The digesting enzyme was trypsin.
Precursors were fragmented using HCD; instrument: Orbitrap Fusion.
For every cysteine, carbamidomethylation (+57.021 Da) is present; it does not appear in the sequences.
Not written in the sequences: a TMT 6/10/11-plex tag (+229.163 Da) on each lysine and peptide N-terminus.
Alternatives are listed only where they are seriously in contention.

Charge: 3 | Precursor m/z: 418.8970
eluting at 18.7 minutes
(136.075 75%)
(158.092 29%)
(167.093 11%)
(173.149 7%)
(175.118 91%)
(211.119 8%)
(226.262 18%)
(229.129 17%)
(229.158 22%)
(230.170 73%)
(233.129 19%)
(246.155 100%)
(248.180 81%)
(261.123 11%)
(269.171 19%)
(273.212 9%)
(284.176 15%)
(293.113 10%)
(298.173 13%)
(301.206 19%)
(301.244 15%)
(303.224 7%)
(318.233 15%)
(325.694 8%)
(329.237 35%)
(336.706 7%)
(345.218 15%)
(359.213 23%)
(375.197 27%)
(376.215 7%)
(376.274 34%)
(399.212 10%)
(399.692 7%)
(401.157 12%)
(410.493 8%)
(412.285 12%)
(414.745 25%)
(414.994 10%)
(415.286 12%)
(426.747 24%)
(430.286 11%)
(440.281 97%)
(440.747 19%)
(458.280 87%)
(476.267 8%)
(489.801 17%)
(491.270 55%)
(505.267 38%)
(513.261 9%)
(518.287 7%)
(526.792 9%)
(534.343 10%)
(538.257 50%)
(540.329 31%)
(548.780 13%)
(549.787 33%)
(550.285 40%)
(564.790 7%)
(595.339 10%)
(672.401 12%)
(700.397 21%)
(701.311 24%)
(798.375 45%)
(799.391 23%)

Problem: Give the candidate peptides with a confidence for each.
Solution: ARPYYEAR
Certainty: very high, 99%

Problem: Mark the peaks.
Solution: Imm-Y = 136.08, y1-NH3 = 158.09, y1 = 175.12, y2-NH3 = 229.13, b2^2+ = 229.16, intact tag = 230.17, y2 = 246.16, y4-NH3^2+ = 261.12, b3-NH3^2+ = 269.17, a1 = 273.21, internal-YE = 293.11, b1 = 301.21, b4^2+ = 359.21, y3 = 375.20, y6^2+ = 399.69, b2-NH3 = 440.28, b5^2+ = 440.75, b6^2+ = 505.27, y4 = 538.26, b4-NH3 = 700.40, y6 = 798.38

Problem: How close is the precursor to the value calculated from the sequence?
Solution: The m/z should be 418.8979 in theory, so the error is -2.2 ppm.